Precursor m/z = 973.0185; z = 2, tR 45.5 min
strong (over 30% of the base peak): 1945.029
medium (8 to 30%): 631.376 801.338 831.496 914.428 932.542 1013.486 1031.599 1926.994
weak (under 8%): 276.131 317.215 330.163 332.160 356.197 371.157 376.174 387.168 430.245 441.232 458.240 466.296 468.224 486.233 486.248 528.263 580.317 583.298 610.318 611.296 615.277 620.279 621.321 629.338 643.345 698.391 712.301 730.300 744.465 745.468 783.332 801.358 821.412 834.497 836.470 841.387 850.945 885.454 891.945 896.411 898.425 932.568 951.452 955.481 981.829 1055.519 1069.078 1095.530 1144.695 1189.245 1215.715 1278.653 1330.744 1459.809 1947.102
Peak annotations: 317.215 [y(3)]; 330.163 [internal TVE]; 332.160 [internal MTV]; 387.168 [b(4)]; 458.240 [a(5)]; 468.224 [b(5)-H2O]; 486.233 [b(5)]; 615.277 [b(6)]; 631.376 [y(6)]; 712.301 [b(7)-H2O]; 730.300 [b(7)]; 744.465 [y(7)]; 783.332 [b(8)-H2O]; 801.338 [b(8)]; 831.496 [y(8)]; 896.411 [b(9)-H2O]; 914.428 [b(9)]; 932.542 [y(9)]; 1013.486 [b(10)]; 1031.599 [y(10)]; 1144.695 [y(11)]; 1215.715 [y(12)]; 1330.744 [y(13)]; 1459.809 [y(14)]; 1945.029 [precursor]
Plausible peptides: {"GPMTVEDALVTSINTVAVK": "99%"}
Elemental formula: C84H145N21O29S; Theoretical neutral mass: 1944.0238 Da; Mass error: -0.7 ppm; Matched intensity: 71%; From protein: Multimodular transpeptidase-transglycosylase PbpC (pbpC, A0A0H3CES2); Protein's organism: Caulobacter vibrioides; Order not fixed by the main ion series: G1-T4, N14-V16, A17-K19

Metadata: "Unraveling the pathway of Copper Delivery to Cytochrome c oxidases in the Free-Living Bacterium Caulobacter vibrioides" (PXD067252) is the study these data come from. Taxonomy: Caulobacter vibrioides NA1000. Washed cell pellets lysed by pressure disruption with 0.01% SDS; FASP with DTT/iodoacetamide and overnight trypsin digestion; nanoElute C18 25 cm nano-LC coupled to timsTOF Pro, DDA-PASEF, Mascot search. Recorded for this sample: strain: NA1000; material: whole cells. Proteins were subjected to digestion with trypsin. Acquisition was done on timsTOF Pro.